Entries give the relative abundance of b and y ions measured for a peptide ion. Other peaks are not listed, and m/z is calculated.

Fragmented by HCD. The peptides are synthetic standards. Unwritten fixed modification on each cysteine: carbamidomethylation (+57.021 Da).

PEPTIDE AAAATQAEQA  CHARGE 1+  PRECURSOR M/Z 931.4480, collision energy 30
143.081 190 b2
214.119 709 b3
218.114 310 y2
285.156 629 b4
386.203 539 b5
514.262 999 b6
546.252 270 y5
585.299 889 b7
714.342 500 b8

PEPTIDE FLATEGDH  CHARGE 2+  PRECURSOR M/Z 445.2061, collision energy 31
156.077 859 y1
261.160 370 b2
271.104 180 y2
328.125 430 y3
332.197 60 b3
457.168 200 y4
558.215 340 y5
629.253 999 y6
742.337 180 y7

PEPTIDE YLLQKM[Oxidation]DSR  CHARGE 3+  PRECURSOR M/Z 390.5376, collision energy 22
262.151 150 y2
277.155 150 b2
326.658 50 y5(2+)
377.178 30 y3
390.687 100 y6(2+)
447.229 999 y7(2+)
503.771 380 y8(2+)
524.213 50 y4
652.308 100 y5
780.367 20 y6

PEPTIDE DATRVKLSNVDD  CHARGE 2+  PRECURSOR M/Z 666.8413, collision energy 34
134.045 67 y1
187.071 253 b2
249.072 360 y2
288.119 53 b3
348.140 133 y3
392.737 80 b7(2+)
436.253 253 b8(2+)
444.220 360 b4
462.183 27 y4
493.275 320 b9(2+)
542.809 519 b10(2+)
543.289 546 b5
549.215 53 y5
573.809 40 y10(2+)
600.323 999 b11(2+)
609.328 320 y11(2+)
662.299 27 y6
671.383 573 b6
784.468 360 b7
790.394 80 y7
871.500 186 b8
985.543 226 b9
1084.611 40 b10

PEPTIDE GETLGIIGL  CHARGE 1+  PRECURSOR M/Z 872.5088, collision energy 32
132.102 37 y1
187.071 329 b2
189.123 134 y2
288.119 779 b3
302.207 317 y3
401.203 292 b4
458.225 999 b5
571.309 755 b6
684.393 37 b7
741.414 49 b8

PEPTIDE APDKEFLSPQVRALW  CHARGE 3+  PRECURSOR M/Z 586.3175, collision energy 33
169.097 70 b2
205.097 300 y1
284.124 30 b3
318.181 30 y2
344.669 20 b6(2+)
401.211 30 b7(2+)
412.219 60 b4
435.253 999 y7(2+)
444.727 40 b8(2+)
478.769 60 y8(2+)
493.253 20 b9(2+)
541.262 70 b5
545.319 140 y4
644.388 400 y5
684.867 60 b12(2+)
688.330 150 b6
720.386 90 b13(2+)
772.446 350 y6
776.928 60 b14(2+)
794.928 10 y13(2+)
801.414 170 b7
843.454 20 y14(2+)
869.499 839 y7
888.446 200 b8
956.531 160 y8
1069.615 20 y9
1216.684 10 y10

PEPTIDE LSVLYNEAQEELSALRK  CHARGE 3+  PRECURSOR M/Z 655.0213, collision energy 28
147.113 30 y1
201.123 190 b2
300.192 130 b3
303.214 30 y2
413.276 40 b4
416.298 10 y3
487.335 10 y4
572.820 70 y10(2+)
574.367 60 y5
637.341 80 y11(2+)
687.451 40 y6
694.362 340 y12(2+)
775.894 999 y13(2+)
816.494 40 y7
832.436 749 y14(2+)
881.970 380 y15(2+)
890.462 10 b8
925.486 380 y16(2+)
945.536 70 y8
1073.595 60 y9
1144.632 50 y10
1273.675 20 y11
1387.718 10 y12

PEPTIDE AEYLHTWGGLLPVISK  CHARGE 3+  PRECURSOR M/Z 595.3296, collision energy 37
147.113 150 y1
201.087 300 b2
234.145 490 y2
272.179 180 y5(2+)
347.229 460 y3
364.150 60 b3
446.297 120 y4
477.234 20 b4
543.350 999 y5
614.293 100 b5
654.377 30 y12(2+)
656.434 140 y6
715.341 130 b6
769.518 20 y7
826.540 30 y8
883.561 80 y9
901.420 40 b7
958.442 20 b8
1015.463 170 b9
1069.641 70 y10
1128.547 70 b10
1170.688 50 y11

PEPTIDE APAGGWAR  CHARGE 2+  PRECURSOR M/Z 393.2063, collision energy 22
169.097 140 b2
240.134 50 b3
297.156 10 b4
309.161 20 y6(2+)
357.688 999 y7(2+)
432.235 10 y3
489.257 40 y4
546.278 220 y5
617.315 460 y6
714.368 50 y7

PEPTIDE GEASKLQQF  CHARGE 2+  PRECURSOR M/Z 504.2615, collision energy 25
166.086 340 y1
187.071 909 b2
258.108 190 b3
294.145 200 y2
345.140 70 b4
357.693 40 b7(2+)
411.229 80 y7(2+)
421.722 120 b8(2+)
473.235 50 b5
535.287 40 y4
586.320 100 b6
663.382 120 y5
714.378 390 b7
750.414 400 y6
821.452 999 y7
842.437 300 b8

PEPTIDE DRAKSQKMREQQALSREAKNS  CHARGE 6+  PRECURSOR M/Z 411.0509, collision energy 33
106.050 240 y1
220.093 180 y2
272.135 240 b2
279.653 120 b5(2+)
343.172 250 b3
343.683 220 b6(2+)
348.188 50 y3
352.688 150 y6(2+)
367.870 70 b9(3+)
396.204 829 y7(2+)
407.730 140 b7(2+)
410.884 250 b10(3+)
452.746 639 y8(2+)
453.570 999 b11(3+)
454.232 320 y12(3+)
471.267 280 b4
473.250 60 b8(2+)
488.265 180 y9(2+)
496.256 450 b12(3+)
519.935 150 b13(3+)
558.299 140 b5
615.822 140 b10(2+)
679.852 140 b11(2+)
686.358 180 b6
791.401 70 y7

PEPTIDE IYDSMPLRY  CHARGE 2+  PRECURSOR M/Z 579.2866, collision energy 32
182.081 10 y1
277.155 110 b2
338.182 20 y2
392.182 60 b3
479.214 20 b4
548.319 470 y4
679.360 110 y5
766.392 460 y6
881.419 999 y7
1044.482 370 y8

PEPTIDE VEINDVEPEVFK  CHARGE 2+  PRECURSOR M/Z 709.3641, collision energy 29
147.113 40 y1
229.118 999 b2
294.181 160 y2
342.202 100 b3
393.250 60 y3
456.245 30 b4
522.292 20 y4
538.767 20 y9(2+)
571.272 100 b5
595.309 60 y10(2+)
619.345 619 y5
670.341 20 b6
748.388 350 y6
799.383 20 b7
847.456 280 y7
896.436 20 b8
962.483 340 y8
1076.526 559 y9
1189.610 290 y10
1318.652 40 y11